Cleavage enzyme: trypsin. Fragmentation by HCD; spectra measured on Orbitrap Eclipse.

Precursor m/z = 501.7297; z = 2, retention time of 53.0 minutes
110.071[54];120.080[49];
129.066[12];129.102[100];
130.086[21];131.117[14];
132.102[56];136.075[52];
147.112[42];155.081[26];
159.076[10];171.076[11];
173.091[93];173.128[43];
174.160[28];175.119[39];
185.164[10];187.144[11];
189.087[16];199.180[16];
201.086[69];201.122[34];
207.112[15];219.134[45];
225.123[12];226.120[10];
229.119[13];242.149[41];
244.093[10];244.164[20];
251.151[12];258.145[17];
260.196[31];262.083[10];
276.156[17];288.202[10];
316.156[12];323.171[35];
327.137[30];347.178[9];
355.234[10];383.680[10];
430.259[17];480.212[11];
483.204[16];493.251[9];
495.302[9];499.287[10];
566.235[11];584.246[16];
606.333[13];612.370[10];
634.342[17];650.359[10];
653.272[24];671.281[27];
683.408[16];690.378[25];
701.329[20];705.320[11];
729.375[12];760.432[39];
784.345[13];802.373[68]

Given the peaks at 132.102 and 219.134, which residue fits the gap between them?
The spacing of 87.032 matches serine (S), whose residue mass is 87.032.

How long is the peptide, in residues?
9 amino acid residues.

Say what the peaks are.
132.102 y1 +L | 219.134 y2 +S | 480.212 y4 +C[Carbamidomethyl]T | 705.320 y6 +PQ | 802.373 y7 +P | 201.086 b2 +AE | 201.122 y2-H2O | 173.091 a2 | 323.171 internal PPQ | 483.204 internal PPQC[Carbamidomethyl] | 584.246 internal PPQC[Carbamidomethyl]T | 671.281 internal PPQC[Carbamidomethyl]TS

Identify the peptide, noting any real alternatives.
AEPPQC[Carbamidomethyl]TSL [confident]

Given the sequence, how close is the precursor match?
The calculated value is m/z 501.7317, and the resulting error is -3.9 ppm.

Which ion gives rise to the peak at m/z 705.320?
m/z 705.320 is assigned as y6, that is, the last 6 residues (PQCTSL), charge 1+.

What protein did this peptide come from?
Small ribosomal subunit protein RACK1 (Rack1, A0A8C2MBB0), residues 281 to 289 (other genes whose proteins hold it: 1).

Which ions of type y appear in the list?
y1, y2, y4, y6 and y7.